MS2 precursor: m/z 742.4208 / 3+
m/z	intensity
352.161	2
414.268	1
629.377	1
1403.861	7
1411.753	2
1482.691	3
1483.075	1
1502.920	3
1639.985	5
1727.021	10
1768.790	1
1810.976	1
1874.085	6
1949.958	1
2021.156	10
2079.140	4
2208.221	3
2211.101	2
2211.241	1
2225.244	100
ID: GFFFSHVGWLLVRKHPAVK
P(correct): 90%
Modifications: none | Molecular formula: C110H161N29O21 | Calculated mass: 2224.2422 Da | Precursor error: -0.7 ppm | Explained intensity: 90% | Backbone bonds with an ion: 8 of 18 | Residues whose order the peaks leave open: G1-F2, G8-H15, P16-V18
Annotation:
ion	m/z
b3	352.16
y4	414.27
y12	1403.86
y13	1502.92
y14	1639.99
y15	1727.02
y16	1874.09
y17	2021.16
b18	2079.14
precursor	2225.24

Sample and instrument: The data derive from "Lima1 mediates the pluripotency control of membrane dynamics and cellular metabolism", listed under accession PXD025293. Source organism: Mus musculus. Sample conditions: treatment: proximity-dependent biotinylation of Lima1 interactors; extract: anti-biotin antibody enrichment of biotinylated peptides. The digest was prepared with trypsin. Acquired on timsTOF Pro. Fragment peaks have been charge-reduced to 1+ wherever their charge could be determined.